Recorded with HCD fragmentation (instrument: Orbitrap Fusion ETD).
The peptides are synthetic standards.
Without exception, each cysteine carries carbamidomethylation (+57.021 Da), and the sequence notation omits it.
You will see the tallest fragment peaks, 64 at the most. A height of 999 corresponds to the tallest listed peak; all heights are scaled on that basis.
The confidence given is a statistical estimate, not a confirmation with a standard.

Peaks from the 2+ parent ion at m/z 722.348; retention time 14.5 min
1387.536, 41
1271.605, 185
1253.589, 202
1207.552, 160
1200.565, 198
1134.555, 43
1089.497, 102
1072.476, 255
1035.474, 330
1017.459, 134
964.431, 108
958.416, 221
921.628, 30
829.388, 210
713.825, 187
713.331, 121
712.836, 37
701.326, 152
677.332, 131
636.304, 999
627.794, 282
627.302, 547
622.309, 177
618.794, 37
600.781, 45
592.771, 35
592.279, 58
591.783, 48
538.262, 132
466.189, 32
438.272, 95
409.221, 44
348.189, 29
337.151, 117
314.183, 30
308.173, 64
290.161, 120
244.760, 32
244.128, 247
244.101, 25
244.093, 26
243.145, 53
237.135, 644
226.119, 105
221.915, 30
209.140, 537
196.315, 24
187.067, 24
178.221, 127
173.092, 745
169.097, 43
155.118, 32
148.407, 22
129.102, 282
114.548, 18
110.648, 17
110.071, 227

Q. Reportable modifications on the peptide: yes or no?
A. Nope.

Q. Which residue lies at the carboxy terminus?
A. Glycine, symbol G.

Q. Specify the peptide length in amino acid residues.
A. Residue count: 13.

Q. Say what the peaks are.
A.
imm. H	110.07
int. AP	169.10
y2	173.09
a2	209.14
y3-H2O	226.12
b2	237.14
int. NK	243.15
int. EN	244.09
y3	244.13
b3-H2O	290.16
b3	308.17
int. NKA	314.18
b4	409.22
b5	538.26
b10-H2O++	591.78
b10-NH3++	592.28
b10-NH3++ iso1	592.77
b10++	600.78
b11-H2O++	627.30
b11-NH3++	627.79
b11++	636.30
b6	701.33
prec-H2O++	713.33
prec-NH3++	713.83
b7	829.39
b8	958.42
y9-H2O	1017.46
y9	1035.47
b9	1072.48
b10	1200.57
y11	1207.55
b11-H2O	1253.59
b11	1271.61

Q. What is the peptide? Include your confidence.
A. HVATEYQENKAPG
Match confidence: 0.99
Other contenders: none